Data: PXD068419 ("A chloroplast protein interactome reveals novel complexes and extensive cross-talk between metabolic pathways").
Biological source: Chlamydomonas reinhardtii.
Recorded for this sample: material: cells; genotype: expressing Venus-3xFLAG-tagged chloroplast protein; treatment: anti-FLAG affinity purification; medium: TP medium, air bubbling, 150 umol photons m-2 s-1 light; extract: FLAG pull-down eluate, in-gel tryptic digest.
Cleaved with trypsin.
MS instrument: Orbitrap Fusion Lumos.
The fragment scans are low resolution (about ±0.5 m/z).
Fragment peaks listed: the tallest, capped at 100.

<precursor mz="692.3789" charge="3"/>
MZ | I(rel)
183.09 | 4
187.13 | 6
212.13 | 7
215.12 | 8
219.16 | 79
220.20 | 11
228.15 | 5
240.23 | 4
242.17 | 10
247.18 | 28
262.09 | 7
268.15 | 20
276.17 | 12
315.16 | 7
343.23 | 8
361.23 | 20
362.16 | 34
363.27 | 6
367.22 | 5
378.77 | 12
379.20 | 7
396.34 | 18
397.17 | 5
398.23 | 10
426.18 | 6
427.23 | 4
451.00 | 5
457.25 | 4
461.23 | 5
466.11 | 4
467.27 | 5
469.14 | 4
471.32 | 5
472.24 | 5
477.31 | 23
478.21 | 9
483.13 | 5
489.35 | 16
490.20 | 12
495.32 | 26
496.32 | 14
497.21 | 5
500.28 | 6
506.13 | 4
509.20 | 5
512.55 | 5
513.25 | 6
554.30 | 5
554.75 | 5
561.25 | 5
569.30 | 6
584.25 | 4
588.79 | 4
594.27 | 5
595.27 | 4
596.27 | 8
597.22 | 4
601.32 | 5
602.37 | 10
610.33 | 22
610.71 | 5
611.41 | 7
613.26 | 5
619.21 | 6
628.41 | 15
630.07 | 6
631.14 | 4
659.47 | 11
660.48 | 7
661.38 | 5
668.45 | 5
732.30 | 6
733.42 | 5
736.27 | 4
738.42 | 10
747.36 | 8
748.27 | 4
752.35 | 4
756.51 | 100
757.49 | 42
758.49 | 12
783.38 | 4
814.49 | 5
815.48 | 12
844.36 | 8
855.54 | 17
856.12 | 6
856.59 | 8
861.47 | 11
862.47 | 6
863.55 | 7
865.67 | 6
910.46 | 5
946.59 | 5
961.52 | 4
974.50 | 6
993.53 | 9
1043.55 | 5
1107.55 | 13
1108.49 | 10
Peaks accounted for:
| m/z | ion |
|---|---|
| 262.09 | y2 |
| 361.23 | y3 |
| 489.35 | y4 |
| 602.37 | y5 |
| 659.47 | y6 |
| 756.51 | y7 |
| 378.77 | y7++ |
| 855.54 | y8 |
| 247.18 | b2 |
| 362.16 | b3 |
| 461.23 | b4 |
| 993.53 | b8 |
| 1107.55 | b9 |
| 554.30 | b9++ |
| 343.23 | y3-H2O |
| 471.32 | y4-H2O |
| 738.42 | y7-H2O |
| 219.16 | a2 |
| 363.27 | b3 M+1 |
| 757.49 | y7 M+1 |
| 1108.49 | b9 M+1 |
First choice: FVDVM(+15.99)KEQNIVPGIKVDK
Posterior probability: 99%
Modified residues: oxidation on M5 | Theoretical neutral mass: 2074.1133 Da | Precursor error: +0.8 ppm | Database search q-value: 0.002 | Source protein: Fructose-bisphosphate aldolase 1, chloroplastic (ALDCHL, Q42690) | Location: 111-128 | Observed mass: 2074.115 Da | Order not fixed by the main ion series: F1-V2, M5-Q8, D17-K18